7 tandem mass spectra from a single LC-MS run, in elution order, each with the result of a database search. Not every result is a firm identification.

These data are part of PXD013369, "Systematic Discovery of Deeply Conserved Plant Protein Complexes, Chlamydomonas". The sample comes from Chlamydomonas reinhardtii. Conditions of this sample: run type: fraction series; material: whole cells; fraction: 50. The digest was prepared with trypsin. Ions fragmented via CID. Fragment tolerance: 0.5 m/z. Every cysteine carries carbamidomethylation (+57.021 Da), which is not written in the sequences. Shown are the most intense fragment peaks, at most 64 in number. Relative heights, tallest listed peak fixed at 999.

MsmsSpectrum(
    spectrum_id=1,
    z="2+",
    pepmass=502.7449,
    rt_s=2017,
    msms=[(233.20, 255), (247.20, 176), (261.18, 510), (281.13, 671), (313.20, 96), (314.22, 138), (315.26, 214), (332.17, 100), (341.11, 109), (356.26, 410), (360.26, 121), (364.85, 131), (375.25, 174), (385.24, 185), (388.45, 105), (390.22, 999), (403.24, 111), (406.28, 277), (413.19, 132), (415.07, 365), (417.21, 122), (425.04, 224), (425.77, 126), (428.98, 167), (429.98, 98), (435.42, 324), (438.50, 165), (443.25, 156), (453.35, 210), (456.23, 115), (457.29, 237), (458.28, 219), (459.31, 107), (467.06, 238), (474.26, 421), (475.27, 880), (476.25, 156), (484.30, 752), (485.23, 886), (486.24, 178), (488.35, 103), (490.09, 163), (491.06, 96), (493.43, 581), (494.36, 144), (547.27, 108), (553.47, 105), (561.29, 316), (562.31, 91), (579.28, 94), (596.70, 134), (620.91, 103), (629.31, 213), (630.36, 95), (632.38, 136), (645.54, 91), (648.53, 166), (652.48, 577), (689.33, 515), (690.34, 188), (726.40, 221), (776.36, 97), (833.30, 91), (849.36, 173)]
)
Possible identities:
- GPCGAWSLR via the M+1 peak (prob. 98%)
Modifications: only the fixed ones; Share of listed intensity explained: 23%; From protein: pullulanase (CHLRE_11g476650v5, A0A2K3D8D2); Protein's organism: Chlamydomonas reinhardtii; Residues the ladder does not order: G1-P2, S7-R9
Peak identities: {"y3": 375.25, "y4": 561.29, "y4++": 281.13, "y5": 632.38, "y6": 689.33, "y7": 849.36, "b3": 315.26, "b5": 443.25, "b6": 629.31, "parent-H2O++": 493.43, "y4 13C": 562.31, "b6 13C": 630.36, "y6 13C": 690.34}

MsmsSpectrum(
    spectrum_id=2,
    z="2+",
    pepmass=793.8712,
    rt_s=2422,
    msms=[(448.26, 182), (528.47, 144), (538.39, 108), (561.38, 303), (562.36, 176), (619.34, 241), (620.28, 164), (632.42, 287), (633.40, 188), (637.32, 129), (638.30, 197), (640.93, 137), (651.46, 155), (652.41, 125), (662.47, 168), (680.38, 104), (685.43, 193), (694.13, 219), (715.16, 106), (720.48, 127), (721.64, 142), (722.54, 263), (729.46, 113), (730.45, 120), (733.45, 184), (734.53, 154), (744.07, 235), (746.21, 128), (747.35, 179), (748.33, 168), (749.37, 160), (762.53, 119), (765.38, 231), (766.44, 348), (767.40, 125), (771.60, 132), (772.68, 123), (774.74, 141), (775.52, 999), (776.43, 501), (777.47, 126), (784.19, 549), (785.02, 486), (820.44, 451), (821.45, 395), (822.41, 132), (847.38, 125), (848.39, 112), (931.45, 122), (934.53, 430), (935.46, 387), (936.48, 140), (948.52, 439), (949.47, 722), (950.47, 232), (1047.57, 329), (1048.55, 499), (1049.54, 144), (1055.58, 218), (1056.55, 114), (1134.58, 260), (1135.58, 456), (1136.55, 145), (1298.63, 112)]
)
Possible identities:
- ESAYWQSTASDAIR via the M+2 peak (prob. 90%)
Modifications: none; Share of listed intensity explained: 22%; From protein: RING-type E3 ubiquitin transferase (CHLRE_02g142286v5, A0A2K3E4D2); Protein's organism: Chlamydomonas reinhardtii; Residues the ladder does not order: E1-Y4, S10-R14
Peak identities: {"y5": 561.38, "y6": 632.42, "y7": 733.45, "y8": 820.44, "y9": 948.52, "y10": 1134.58, "b5": 637.32, "b6": 765.38, "y9-NH3": 931.45, "b5-H2O": 619.34, "b6-H2O": 747.35, "parent-H2O++": 784.19}

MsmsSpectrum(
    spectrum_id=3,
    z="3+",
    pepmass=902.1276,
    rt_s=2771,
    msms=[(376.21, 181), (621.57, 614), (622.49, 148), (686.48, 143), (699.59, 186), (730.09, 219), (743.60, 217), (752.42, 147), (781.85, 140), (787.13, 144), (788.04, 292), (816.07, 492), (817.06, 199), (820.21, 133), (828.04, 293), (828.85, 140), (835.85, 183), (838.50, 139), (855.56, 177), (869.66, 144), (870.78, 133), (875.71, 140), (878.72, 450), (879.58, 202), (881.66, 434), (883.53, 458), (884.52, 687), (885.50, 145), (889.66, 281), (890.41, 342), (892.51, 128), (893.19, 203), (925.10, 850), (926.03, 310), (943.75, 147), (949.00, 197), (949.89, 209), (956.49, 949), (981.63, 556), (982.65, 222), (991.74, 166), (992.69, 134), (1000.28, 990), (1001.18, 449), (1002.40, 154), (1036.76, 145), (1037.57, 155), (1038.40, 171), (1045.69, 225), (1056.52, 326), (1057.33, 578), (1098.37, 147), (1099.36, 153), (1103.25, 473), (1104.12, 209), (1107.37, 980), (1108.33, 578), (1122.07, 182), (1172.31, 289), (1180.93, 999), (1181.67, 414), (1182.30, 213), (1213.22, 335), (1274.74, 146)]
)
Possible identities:
- DNIFTINETGLSGVPHIRPDANGHK via the M+2 peak (prob. 65%)
- DNIFTINETGLSGVPHIRPDAN[+0.9840]GHK via the M+1 peak (prob. 20%)
The extra dalton could be deamidation or an isotope peak.
From protein: Uncharacterized protein (CHLRE_09g391450v5, A8IZR1); Protein's organism: Chlamydomonas reinhardtii
Peak identities under the best match: {"y11++": 621.57, "y13++": 699.59, "y16++": 828.04, "y17++": 878.72, "y19++": 1000.28, "y20++": 1056.52, "y21++": 1107.37, "y22++": 1180.93, "b22++": 1181.67}

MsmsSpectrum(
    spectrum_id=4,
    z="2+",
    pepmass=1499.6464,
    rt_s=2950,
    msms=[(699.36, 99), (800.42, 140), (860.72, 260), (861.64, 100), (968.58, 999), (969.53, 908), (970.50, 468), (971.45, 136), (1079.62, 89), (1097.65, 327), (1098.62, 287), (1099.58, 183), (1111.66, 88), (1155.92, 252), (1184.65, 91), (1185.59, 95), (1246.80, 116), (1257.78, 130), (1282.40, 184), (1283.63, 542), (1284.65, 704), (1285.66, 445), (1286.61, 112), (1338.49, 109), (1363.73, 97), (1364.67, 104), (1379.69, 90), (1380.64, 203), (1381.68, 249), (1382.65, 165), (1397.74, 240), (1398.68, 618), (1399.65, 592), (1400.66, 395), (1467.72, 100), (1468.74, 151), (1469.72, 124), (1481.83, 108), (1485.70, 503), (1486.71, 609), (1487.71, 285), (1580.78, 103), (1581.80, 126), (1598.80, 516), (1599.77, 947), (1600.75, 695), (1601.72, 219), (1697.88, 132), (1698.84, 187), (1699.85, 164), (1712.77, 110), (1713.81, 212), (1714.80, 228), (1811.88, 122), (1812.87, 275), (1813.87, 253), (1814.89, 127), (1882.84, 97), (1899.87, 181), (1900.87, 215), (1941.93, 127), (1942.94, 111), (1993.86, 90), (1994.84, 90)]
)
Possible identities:
- SFTVAMSCGNENVLSDGEEPATCAYSAK via the M+3 peak (prob. 85%)
- another sequence or form (prob. 15%)
Modifications: only the fixed ones; Share of listed intensity explained: 36%; From protein: Glucosidase 2 subunit beta (CHLRE_17g725350v5, A0A2K3CQK9); Protein's organism: Chlamydomonas reinhardtii; Residues the ladder does not order: S1-E11, G17-E18, P20-A21, C23-K28
Peak identities: {"y6": 699.36, "y7": 800.42, "y9": 968.58, "y10": 1097.65, "y12": 1283.63, "y13": 1398.68, "y14": 1485.70, "y15": 1598.80, "y16": 1697.88, "y17": 1811.88, "b11": 1184.65, "b13": 1397.74, "b16": 1712.77, "y10-H2O": 1079.62, "y14-H2O": 1467.72, "y15-NH3": 1581.80, "b13-H2O": 1379.69, "b13-NH3 or y13-H2O": 1380.64, "b15-NH3 or y15-H2O": 1580.78, "y10 13C": 1098.62, "y13 13C": 1399.65}

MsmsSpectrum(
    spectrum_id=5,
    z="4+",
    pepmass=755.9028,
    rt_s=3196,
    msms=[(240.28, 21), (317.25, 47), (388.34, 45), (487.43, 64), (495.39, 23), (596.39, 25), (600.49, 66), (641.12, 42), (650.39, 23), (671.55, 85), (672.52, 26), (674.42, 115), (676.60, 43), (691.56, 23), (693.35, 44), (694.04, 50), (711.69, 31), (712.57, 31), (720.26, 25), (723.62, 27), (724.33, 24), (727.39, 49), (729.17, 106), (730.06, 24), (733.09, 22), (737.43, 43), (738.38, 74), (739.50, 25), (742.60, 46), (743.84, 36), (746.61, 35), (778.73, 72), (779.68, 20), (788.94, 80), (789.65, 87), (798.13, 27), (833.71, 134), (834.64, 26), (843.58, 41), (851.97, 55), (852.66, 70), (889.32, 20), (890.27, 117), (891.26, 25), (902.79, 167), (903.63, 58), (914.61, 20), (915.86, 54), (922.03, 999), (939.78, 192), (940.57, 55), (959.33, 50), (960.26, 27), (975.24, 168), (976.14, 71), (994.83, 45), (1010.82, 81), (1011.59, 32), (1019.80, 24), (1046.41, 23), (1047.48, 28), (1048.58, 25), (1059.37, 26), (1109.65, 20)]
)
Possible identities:
- EKPSADKFEAITFVAGYLLQNNPNKPK via the M+1 peak (prob. 85%)
- another sequence or form (prob. 15%)
Modifications: none; Share of listed intensity explained: 14%; From protein: Nucleoside diphosphate kinase 6 (CHLRE_16g654300v5, Q69B19); Protein's organism: Chlamydomonas reinhardtii; Residues the ladder does not order: E1-I11, F13-V14, A15-L19, Q20-K27
Peak identities: {"y8": 939.78, "y13++": 729.17, "y15++": 851.97, "y16++": 902.79, "b7-H2O": 738.38, "b7-H2O 13C": 739.50}

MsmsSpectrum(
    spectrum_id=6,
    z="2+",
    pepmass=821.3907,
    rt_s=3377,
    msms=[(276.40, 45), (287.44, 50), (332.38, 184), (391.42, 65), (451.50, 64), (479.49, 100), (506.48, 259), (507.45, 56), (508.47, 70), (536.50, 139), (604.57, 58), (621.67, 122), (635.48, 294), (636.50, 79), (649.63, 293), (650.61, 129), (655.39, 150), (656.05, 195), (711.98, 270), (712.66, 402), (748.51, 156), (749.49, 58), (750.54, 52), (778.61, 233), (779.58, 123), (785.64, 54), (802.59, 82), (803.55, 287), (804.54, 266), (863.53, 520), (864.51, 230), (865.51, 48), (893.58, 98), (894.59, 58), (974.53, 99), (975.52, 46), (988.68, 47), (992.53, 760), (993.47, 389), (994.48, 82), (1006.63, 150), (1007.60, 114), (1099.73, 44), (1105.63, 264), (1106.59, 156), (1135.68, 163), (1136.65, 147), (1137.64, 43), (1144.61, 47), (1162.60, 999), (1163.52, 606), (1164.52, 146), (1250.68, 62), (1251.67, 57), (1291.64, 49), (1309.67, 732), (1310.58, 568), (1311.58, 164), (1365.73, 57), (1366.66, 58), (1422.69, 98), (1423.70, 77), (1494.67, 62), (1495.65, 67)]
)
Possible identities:
- AFIFGLEDLEDDEK via the M+1 peak (prob. 99%)
Modifications: none; Share of listed intensity explained: 81%; From protein: HNH nuclease domain-containing protein (CHLRE_09g403900v5, A8J1M7); Protein's organism: Chlamydomonas reinhardtii; Residues the ladder does not order: E13-K14
Peak identities: {"y2": 276.40, "y3": 391.42, "y4": 506.48, "y5": 635.48, "y6": 748.51, "y7": 863.53, "y8": 992.53, "y9": 1105.63, "y10": 1162.60, "y11": 1309.67, "y11++": 655.39, "y12": 1422.69, "y12++": 711.98, "y13++": 785.64, "b3": 332.38, "b4": 479.49, "b5": 536.50, "b6": 649.63, "b7": 778.61, "b8": 893.58, "b9": 1006.63, "b10": 1135.68, "b11": 1250.68, "b12": 1365.73, "y8-H2O": 974.53, "y10-H2O": 1144.61, "y11-H2O": 1291.64, "b9-H2O": 988.68, "a4": 451.50, "a5": 508.47, "y4 13C": 507.45, "y5 13C": 636.50, "b6 13C": 650.61, "y6 13C": 749.49, "b7 13C": 779.58, "y7 13C": 864.51, "b8 13C": 894.59, "y8 13C": 993.47, "b9 13C": 1007.60, "y9 13C": 1106.59, "b10 13C": 1136.65, "y10 13C": 1163.52, "b11 13C": 1251.67, "y11 13C": 1310.58, "b12 13C": 1366.66, "y12 13C": 1423.70}

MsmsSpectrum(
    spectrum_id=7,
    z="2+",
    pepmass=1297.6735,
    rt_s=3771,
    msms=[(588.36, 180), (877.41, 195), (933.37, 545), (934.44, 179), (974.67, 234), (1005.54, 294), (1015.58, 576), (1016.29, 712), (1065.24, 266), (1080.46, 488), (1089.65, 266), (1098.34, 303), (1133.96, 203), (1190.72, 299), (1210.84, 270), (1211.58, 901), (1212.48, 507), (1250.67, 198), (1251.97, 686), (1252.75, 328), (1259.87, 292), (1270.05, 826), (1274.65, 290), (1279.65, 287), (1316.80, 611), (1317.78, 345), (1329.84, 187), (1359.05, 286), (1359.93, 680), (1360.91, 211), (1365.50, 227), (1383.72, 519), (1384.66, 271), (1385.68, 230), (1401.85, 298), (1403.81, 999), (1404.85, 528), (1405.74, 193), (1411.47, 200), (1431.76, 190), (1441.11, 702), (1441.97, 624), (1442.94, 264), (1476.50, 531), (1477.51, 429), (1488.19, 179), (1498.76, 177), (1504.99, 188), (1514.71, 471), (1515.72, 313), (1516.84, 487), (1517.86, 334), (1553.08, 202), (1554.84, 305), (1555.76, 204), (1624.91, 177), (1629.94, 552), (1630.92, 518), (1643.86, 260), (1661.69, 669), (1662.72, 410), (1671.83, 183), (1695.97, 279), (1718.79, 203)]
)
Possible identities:
- MMSDVPFGVLLSGGLDSSLVASIAAR via the M+1 peak (prob. 90%)
Modifications: none; Share of listed intensity explained: 29%; From protein: Asparagine synthetase [glutamine-hydrolyzing] (CHLRE_01g004300v5, A8JG07); Protein's organism: Chlamydomonas reinhardtii; Residues the ladder does not order: M1-D4, P6-V9, G14-L15, S17-V20, A21-R26
Peak identities: {"y6": 588.36, "y10": 974.67, "y11": 1089.65, "y13": 1259.87, "y14": 1316.80, "y15": 1403.81, "y16": 1516.84, "y17": 1629.94, "y21++": 1015.58, "y22++": 1065.24, "b11": 1190.72, "b15": 1504.99, "y16-H2O": 1498.76, "y14 13C": 1317.78, "y15 13C": 1404.85, "y16 13C": 1517.86, "y17 13C": 1630.92}